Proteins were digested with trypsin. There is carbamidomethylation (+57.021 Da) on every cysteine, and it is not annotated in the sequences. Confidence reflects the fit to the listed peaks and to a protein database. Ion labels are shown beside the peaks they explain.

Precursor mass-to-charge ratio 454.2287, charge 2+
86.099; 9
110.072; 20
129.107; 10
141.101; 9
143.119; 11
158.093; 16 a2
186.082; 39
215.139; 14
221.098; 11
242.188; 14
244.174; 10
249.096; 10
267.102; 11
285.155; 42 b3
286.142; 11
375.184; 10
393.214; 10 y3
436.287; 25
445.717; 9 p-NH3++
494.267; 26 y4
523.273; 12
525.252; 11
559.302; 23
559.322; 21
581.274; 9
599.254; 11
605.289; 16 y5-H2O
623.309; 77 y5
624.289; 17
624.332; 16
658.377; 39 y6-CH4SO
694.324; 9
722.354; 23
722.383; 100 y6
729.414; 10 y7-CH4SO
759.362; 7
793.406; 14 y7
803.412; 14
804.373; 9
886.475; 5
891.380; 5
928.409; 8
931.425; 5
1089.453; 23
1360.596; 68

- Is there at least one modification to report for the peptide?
  Yes, the peptide carries oxidation on M6.

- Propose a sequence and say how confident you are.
    NAVETM[+15.9949]VK (confidence 0.99)